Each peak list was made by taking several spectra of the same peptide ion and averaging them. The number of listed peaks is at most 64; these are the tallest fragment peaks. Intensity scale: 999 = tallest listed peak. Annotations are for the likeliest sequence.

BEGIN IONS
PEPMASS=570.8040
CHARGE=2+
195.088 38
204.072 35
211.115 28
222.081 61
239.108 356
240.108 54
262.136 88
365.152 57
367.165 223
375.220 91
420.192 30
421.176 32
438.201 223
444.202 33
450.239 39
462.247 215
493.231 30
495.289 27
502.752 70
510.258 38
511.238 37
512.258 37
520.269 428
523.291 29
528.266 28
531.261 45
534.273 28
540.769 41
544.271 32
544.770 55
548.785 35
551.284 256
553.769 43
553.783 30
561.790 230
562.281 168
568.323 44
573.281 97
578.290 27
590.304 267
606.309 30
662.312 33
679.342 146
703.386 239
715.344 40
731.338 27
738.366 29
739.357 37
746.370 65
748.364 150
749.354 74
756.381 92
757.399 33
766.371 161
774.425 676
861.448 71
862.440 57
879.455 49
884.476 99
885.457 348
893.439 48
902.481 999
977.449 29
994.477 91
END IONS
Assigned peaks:
- 262.136: y2 +DK
- 375.220: y3 +L
- 462.247: y4 +S
- 590.304: y5 +Q
- 703.386: y6 +I
- 774.425: y7 +A
- 902.481: y8 +Q
- 520.269: y9++ +H
- 239.108: b2 +TH
- 367.165: b3 +Q
- 438.201: b4 +A
- 551.284: b5 +I
- 679.342: b6 +Q
- 766.371: b7 +S
- 879.455: b8 +L
- 994.477: b9 +D
- 573.281: y5-NH3
- 757.399: y7-NH3
- 884.476: y8-H2O
- 885.457: y8-NH3
- 420.192: b4-H2O
- 421.176: b4-NH3
- 662.312: b6-NH3
- 748.364: b7-H2O
- 749.354: b7-NH3
- 861.448: b8-H2O
- 862.440: b8-NH3
- 977.449: b9-NH3
- 211.115: a2
- 523.291: a5
- 738.366: a7
- 561.790: precursor-H2O++
- 562.281: precursor-NH3++
- 444.202: int(QSLD)
- 450.239: int(HQAI)
- 240.108: b2 isotope
Proposed sequence: THQAIQSLDK
Probability: 99%
Calculated monoisotopic mass: 1139.5935 Da; Explained intensity: 84%; Bonds covered: 9 of 9; Order not shown by the fragments: none

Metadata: Sample origin: Zea mays. The experiment used CID for fragmentation.